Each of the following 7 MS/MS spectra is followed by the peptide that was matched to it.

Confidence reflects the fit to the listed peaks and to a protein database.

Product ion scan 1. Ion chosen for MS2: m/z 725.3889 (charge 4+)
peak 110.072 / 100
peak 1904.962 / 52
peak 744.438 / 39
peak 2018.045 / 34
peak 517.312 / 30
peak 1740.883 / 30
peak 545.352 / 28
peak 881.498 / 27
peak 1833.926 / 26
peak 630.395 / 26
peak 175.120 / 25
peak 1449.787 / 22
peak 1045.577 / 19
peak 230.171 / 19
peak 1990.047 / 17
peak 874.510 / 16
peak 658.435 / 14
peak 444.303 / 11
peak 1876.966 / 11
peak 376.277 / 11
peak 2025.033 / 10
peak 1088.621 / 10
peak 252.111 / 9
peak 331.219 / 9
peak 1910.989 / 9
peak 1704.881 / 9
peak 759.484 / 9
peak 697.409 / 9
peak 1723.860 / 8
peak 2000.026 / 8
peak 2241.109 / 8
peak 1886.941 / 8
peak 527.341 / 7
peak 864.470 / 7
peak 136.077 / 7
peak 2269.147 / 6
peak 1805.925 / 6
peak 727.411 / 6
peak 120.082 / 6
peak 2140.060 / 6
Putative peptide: (tmt)-TLTITDNGIGMSRDEAIHNLGTIAR (prob. 99%)
Precursor error: +1.1 ppm
Intensity explained: 91%
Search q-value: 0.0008
Protein: Chaperone protein HtpG (htpG, Q0K8D7)
Ions assigned: 175.12 -> y1, 517.31 -> y5, 630.40 -> y6, 744.44 -> y7, 881.50 -> y8, 1740.88 -> y16, 1910.99 -> y18, 2025.03 -> y19, 2140.06 -> y20, 2241.11 -> y21, 331.22 -> b1, 444.30 -> b2, 545.35 -> b3, 658.44 -> b4, 759.48 -> b5, 874.51 -> b6, 1045.58 -> b8, 1704.88 -> b14, 1833.93 -> b15, 1904.96 -> b16, 2018.05 -> b17, 2269.15 -> b19, 727.41 -> y7-NH3, 864.47 -> y8-NH3, 1723.86 -> y16-NH3, 527.34 -> b3-H2O, 1886.94 -> b16-H2O, 2000.03 -> b17-H2O, 1805.93 -> a15, 1876.97 -> a16, 1990.05 -> a17, 252.11 -> int(HN), 110.07 -> imm. H, 230.17 -> tag ion

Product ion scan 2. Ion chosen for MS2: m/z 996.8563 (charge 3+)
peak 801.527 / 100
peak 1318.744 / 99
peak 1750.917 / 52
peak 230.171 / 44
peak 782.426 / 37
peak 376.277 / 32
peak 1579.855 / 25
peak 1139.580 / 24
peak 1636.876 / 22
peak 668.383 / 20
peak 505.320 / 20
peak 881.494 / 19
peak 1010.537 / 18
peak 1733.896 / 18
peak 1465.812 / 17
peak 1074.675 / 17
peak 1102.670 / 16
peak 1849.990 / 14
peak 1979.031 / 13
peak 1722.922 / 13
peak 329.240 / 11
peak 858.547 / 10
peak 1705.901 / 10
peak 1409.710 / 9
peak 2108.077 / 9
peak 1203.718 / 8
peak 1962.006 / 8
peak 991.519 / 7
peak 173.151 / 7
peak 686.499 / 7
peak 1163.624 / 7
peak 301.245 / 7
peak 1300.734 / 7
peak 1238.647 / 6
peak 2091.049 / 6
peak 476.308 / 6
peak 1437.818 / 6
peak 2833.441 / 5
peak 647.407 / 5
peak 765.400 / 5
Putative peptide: (tmt)-VK(tmt)DGPFTDFNGNVEEVNYEK(tmt) (prob. 99%)
Precursor error: -0.5 ppm
Intensity explained: 94%
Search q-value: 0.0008
Protein: Transcription termination/antitermination protein NusG (nusG, Q0K601)
Ions assigned: 376.28 -> y1, 505.32 -> y2, 668.38 -> y3, 782.43 -> y4, 881.49 -> y5, 1010.54 -> y6, 1139.58 -> y7, 1238.65 -> y8, 1409.71 -> y10, 329.24 -> b1, 686.50 -> b2, 801.53 -> b3, 858.55 -> b4, 1102.67 -> b6, 1203.72 -> b7, 1318.74 -> b8, 1465.81 -> b9, 1579.86 -> b10, 1636.88 -> b11, 1750.92 -> b12, 1849.99 -> b13, 1979.03 -> b14, 2108.08 -> b15, 765.40 -> y4-NH3, 1300.73 -> b8-H2O, 1733.90 -> b12-NH3, 1962.01 -> b14-NH3, 2091.05 -> b15-NH3, 301.25 -> a1, 1074.68 -> a6, 1437.82 -> a9, 1722.92 -> a12, 230.17 -> tag ion

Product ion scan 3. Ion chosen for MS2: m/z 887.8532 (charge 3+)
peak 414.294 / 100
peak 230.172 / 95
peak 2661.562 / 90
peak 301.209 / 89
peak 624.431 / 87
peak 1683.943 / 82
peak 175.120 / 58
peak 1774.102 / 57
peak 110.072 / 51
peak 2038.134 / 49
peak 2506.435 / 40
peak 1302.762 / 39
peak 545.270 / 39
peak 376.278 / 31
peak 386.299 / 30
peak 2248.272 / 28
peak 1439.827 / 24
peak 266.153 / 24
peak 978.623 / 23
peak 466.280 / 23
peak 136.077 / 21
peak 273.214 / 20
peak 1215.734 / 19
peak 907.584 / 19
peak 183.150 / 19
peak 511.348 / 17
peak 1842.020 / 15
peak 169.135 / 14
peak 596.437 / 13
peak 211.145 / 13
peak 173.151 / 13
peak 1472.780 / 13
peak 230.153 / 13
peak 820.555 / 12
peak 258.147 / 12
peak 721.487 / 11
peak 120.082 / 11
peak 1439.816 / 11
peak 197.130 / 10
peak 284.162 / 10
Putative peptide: (tmt)-ALPLPVSAPFHSSLLK(tmt)PASDR (prob. 99%)
Precursor error: -1.6 ppm
Intensity explained: 83%
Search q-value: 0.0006
Protein: Malonyl CoA-acyl carrier protein transacylase (fabD, Q0K8M0)
Ions assigned: 175.12 -> y1, 545.27 -> y5, 1215.73 -> y9, 1302.76 -> y10, 1439.82 -> y11, 1683.94 -> y13, 1842.02 -> y15, 2038.13 -> y17, 2248.27 -> y19, 301.21 -> b1, 414.29 -> b2, 511.35 -> b3, 624.43 -> b4, 721.49 -> b5, 820.56 -> b6, 907.58 -> b7, 978.62 -> b8, 273.21 -> a1, 386.30 -> a2, 596.44 -> a4, 2661.56 -> parent, 169.14 -> int(PV-CO), 183.15 -> int(LP-CO), 197.13 -> int(PV), 211.15 -> int(LP), 258.15 -> int(VSA), 266.15 -> int(PVS-H2O), 284.16 -> int(PVS), 110.07 -> imm. H, 120.08 -> imm. F, 230.17 -> tag ion

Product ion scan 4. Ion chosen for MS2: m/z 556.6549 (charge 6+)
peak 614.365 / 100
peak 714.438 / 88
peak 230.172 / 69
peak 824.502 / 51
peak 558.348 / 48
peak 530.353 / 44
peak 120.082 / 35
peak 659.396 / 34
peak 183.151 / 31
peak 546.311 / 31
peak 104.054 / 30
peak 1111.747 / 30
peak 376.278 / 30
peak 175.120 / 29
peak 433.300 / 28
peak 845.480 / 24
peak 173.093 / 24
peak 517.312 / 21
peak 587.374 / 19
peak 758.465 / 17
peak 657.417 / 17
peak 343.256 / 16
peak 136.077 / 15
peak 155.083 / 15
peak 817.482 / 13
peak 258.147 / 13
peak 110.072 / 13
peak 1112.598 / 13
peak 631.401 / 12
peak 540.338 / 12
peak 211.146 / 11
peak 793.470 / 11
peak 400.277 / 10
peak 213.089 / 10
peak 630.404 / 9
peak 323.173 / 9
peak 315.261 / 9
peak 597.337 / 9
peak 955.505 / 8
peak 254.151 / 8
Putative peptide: (tmt)-TASGIVIPDNAAEK(tmt)PDQGEVLAIGPGK(tmt) (prob. 90%)
Precursor error: +3.1 ppm
Intensity explained: 35%
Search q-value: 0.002
Protein: Co-chaperonin GroES (groES, Q0KDR8)
Ions assigned: 376.28 -> y1, 433.30 -> y2, 530.35 -> y3, 587.37 -> y4, 546.31 -> b4, 659.40 -> b5, 758.47 -> b6, 631.40 -> a5, 258.15 -> int(SGI), 540.34 -> int(AEK(tmt)-H2O), 558.35 -> int(AEK(tmt)), 230.17 -> tag ion

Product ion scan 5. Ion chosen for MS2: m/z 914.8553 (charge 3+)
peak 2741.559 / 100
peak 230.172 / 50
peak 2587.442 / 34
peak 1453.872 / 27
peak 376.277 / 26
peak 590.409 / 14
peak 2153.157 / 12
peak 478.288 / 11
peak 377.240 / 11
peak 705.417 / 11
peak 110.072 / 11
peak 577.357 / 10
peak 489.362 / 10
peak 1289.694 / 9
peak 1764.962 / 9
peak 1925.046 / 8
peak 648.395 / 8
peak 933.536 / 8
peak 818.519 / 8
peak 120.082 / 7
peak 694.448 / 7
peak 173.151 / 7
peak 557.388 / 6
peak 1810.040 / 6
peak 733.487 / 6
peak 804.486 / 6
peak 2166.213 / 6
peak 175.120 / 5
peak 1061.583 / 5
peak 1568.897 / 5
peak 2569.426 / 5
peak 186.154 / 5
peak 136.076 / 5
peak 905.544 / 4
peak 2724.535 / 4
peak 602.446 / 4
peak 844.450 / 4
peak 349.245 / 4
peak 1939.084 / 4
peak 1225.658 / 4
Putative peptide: (tmt)-FTVAGVEQIDYK(tmt)DLDTLK(tmt) (prob. 99%)
Precursor error: -0.7 ppm
Intensity explained: 54%
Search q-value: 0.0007
Protein: Small ribosomal subunit protein bS18 (rpsR, Q0K9E7)
Ions assigned: 376.28 -> y1, 489.36 -> y2, 590.41 -> y3, 818.52 -> y5, 1453.87 -> y8, 1568.90 -> y9, 1939.08 -> y12, 2166.21 -> y15, 377.24 -> b1, 478.29 -> b2, 577.36 -> b3, 648.40 -> b4, 705.42 -> b5, 804.49 -> b6, 933.54 -> b7, 1061.58 -> b8, 1289.69 -> b10, 1925.05 -> b13, 2153.16 -> b15, 349.25 -> a1, 120.08 -> imm. F, 136.08 -> imm. Y, 230.17 -> tag ion

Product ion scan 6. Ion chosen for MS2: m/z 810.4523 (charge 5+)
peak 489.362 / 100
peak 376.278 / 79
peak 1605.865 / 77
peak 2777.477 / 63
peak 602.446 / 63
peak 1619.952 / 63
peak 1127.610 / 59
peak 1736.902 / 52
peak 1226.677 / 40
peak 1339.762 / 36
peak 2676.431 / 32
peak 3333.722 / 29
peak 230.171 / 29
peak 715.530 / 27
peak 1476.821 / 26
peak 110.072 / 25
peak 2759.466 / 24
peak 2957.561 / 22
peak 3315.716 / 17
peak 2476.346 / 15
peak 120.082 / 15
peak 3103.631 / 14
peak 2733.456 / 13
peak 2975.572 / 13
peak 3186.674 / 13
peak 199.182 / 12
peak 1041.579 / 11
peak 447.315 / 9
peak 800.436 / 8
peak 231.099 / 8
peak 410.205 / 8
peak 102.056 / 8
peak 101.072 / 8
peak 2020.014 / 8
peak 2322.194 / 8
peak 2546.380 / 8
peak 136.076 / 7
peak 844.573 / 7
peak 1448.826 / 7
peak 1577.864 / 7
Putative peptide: (tmt)-LQLGFSHDVIHEMPEGVK(tmt)AETPTQTEIIIK(tmt) (prob. 99%)
Precursor error: -1.8 ppm
Intensity explained: 86%
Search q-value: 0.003
Protein: Large ribosomal subunit protein uL6 (rplF, Q0K634)
Ions assigned: 376.28 -> y1, 489.36 -> y2, 602.45 -> y3, 715.53 -> y4, 844.57 -> y5, 1127.61 -> b8, 1226.68 -> b9, 1339.76 -> b10, 1476.82 -> b11, 1605.87 -> b12, 1736.90 -> b13, 2020.01 -> b16, 2476.35 -> b18, 2676.43 -> b20, 2777.48 -> b21, 2975.57 -> b23, 3103.63 -> b24, 3333.72 -> b26, 2759.47 -> b21-H2O, 2957.56 -> b23-H2O, 3186.67 -> b25-H2O, 3315.72 -> b26-H2O, 1448.83 -> a11, 1577.86 -> a12, 231.10 -> int(ET), 101.07 -> imm. Q, 102.06 -> imm. E, 110.07 -> imm. H, 120.08 -> imm. F, 230.17 -> tag ion

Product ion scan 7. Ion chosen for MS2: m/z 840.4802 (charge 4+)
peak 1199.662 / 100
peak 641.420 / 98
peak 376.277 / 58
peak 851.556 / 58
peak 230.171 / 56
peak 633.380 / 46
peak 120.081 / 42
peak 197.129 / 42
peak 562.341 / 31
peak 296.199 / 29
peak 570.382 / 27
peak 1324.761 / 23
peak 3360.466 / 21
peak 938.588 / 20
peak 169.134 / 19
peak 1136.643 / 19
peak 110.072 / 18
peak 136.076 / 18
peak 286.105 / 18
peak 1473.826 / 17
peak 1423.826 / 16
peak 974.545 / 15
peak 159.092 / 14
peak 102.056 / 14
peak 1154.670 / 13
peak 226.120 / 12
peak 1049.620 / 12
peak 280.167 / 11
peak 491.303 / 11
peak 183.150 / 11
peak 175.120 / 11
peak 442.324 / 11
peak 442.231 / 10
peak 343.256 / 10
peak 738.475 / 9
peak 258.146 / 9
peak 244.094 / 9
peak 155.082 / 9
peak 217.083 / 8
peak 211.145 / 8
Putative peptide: (tmt)-LVQAPLSESLGVPVVVENVPGAGGNIAADK(tmt) (prob. 99%)
Precursor error: +0.1 ppm
Intensity explained: 83%
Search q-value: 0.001
Protein: Probable extra-cytoplasmic solute receptor (H16_A2303, Q0K9C2)
Ions assigned: 376.28 -> y1, 491.30 -> y2, 562.34 -> y3, 633.38 -> y4, 974.55 -> y8, 1199.66 -> y11, 343.26 -> b1, 442.32 -> b2, 570.38 -> b3, 641.42 -> b4, 738.48 -> b5, 851.56 -> b6, 938.59 -> b7, 1154.67 -> b9, 1324.76 -> b11, 1423.83 -> b12, 1049.62 -> b8-H2O, 1136.64 -> b9-H2O, 155.08 -> int(PG), 169.13 -> int(VP-CO), 183.15 -> int(PL-CO), 197.13 -> int(VP), 211.15 -> int(PL), 217.08 -> int(SE), 226.12 -> int(PGA), 244.09 -> int(EN), 258.15 -> int(SLG), 296.20 -> int(VPV), 442.23 -> int(VVEN), 102.06 -> imm. E, 230.17 -> tag ion

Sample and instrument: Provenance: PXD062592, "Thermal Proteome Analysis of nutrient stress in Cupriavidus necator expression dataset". The material is from Cupriavidus necator H16. The peptides result from digestion with trypsin. Data were collected on Q Exactive. Multiply charged fragments may be listed at their singly charged m/z, since the data were charge-deconvoluted.